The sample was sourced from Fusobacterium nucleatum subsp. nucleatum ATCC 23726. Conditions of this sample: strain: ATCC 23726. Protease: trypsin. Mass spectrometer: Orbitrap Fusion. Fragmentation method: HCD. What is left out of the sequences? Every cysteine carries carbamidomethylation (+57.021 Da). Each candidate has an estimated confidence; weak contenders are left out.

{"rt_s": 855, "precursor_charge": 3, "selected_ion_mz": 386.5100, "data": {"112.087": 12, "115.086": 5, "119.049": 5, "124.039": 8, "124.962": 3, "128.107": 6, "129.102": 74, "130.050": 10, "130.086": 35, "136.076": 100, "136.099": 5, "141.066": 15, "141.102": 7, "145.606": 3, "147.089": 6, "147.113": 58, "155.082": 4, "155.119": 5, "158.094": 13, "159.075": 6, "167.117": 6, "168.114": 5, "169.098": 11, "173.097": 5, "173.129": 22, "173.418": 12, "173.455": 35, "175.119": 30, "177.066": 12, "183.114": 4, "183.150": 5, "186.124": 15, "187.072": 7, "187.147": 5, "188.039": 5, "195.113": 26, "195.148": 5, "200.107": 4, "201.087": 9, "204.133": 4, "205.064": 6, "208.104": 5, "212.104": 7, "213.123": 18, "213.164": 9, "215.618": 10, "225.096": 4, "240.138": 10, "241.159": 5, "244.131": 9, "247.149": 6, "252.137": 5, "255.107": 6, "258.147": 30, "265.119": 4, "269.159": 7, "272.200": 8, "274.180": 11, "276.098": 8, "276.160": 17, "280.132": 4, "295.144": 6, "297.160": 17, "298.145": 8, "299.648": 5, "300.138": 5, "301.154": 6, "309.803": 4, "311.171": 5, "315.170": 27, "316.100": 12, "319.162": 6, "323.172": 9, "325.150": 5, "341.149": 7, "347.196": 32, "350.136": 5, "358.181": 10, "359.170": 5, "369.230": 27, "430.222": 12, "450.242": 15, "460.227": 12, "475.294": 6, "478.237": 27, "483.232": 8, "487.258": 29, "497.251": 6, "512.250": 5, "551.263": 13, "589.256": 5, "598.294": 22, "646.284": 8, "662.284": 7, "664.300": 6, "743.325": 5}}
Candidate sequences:
#1 KGEYEGM[+15.9949]AEK (confidence 99%)
Calculated monoisotopic mass: 1156.5070 Da
Explained intensity: 47%
Bonds covered: 8 of 9
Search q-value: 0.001
From protein: glutamate formimidoyltransferase (ftcD, D5RBK0)
Position in protein: 143-152
Residues the ladder does not order: K1-G2
Identified fragments: 129.102 y1-H2O; 130.086 y1-NH3; 136.076 Y immonium; 147.113 y1; 168.114 b2-H2O; 169.098 b2-NH3; 186.124 b2; 258.147 y2-H2O; 276.160 y2; 297.160 b3-H2O; 298.145 b3-NH3; 315.170 b3; 347.196 y3; 350.136 int(GEY); 450.242 a4; 460.227 b4-H2O; 478.237 b4; 487.258 y5-CH4SO; 551.263 y5; 589.256 b5-H2O; 646.284 b6-H2O; 662.284 y6-H2O; 664.300 b6